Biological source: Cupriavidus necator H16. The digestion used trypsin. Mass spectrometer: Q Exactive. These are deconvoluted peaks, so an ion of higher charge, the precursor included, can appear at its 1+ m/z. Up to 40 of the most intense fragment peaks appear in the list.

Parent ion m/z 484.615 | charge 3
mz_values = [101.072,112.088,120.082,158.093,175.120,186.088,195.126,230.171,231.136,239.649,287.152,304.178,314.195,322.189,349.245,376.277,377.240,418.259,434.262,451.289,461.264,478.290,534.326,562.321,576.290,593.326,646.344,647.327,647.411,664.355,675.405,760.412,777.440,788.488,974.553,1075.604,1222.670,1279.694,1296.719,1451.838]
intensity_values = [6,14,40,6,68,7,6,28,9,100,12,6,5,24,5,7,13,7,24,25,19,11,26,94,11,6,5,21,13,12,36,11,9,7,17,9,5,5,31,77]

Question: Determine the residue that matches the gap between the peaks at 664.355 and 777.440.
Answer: Here the gap is 113.085, a match for leucine or isoleucine (L/I) with its residue mass of 113.084.

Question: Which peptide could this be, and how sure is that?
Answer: (+229.16)-FGQLLADFRR [99%]

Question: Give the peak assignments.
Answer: 101.072 immonium Q, 112.088 immonium R-NH3, 120.082 immonium F, 158.093 y1-NH3, 175.120 y1, 186.088 int(GQ), 230.171 intact tag, 231.136 y3-NH3++, 239.649 y3++, 304.178 int(FR), 314.195 y2-NH3, 349.245 a1, 377.240 b1, 434.262 b2, 461.264 y3-NH3, 478.290 y3, 534.326 a3, 562.321 b3, 576.290 y4-NH3, 646.344 y5-H2O, 647.327 y5-NH3, 647.411 a4, 664.355 y5, 675.405 b4, 760.412 y6-NH3, 777.440 y6, 788.488 b5, 974.553 b7, 1075.604 y9, 1451.838 p

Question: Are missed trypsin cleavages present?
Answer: Yes; the enzyme missed 1, after R9.

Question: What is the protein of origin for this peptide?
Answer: Dihydrolipoyllysine-residue acetyltransferase component of pyruvate dehydrogenase complex (pdhB, Q59098), residues 541 to 550; number of other genes with the same peptide: 1.

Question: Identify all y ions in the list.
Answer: y1, y3, y5, y6 and y9.

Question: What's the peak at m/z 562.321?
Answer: m/z 562.321, ion b3, the first 3 residues (FGQ), charge 1+.